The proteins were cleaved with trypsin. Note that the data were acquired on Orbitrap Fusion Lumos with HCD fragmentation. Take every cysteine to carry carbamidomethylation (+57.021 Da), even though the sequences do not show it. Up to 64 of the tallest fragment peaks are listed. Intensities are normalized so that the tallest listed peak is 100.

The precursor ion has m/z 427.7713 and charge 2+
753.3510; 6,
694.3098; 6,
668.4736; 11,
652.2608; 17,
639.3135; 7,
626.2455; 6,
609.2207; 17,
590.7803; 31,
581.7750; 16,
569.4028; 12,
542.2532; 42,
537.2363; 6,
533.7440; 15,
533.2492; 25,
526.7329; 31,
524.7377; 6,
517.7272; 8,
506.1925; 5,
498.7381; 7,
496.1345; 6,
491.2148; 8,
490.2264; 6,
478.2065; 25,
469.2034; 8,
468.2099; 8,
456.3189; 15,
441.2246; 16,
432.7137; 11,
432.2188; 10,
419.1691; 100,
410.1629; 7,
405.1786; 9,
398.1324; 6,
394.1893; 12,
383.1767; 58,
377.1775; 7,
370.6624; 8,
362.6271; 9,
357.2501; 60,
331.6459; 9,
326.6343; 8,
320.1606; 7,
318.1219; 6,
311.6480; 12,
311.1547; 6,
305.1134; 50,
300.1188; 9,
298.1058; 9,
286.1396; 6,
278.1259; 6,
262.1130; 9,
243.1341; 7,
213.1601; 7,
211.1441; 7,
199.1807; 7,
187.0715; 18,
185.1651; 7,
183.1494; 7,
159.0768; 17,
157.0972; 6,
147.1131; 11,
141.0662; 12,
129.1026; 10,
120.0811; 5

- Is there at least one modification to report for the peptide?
  No, none.

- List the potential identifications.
  GEVLVPLK [secure, 99%]

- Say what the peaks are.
  129.1026 (y1-H2O); 147.1131 (y1); 159.0768 (a2); 187.0715 (b2); 286.1396 (b3); 357.2501 (y3); 456.3189 (y4); 569.4028 (y5); 668.4736 (y6)

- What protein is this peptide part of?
  5-oxoprolinase (ATP-hydrolyzing) (Moth_1967, Q2RH24), residues 126 to 133 (other genes whose proteins hold it: 1).

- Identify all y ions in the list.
  y1, y3, y4, y5 and y6.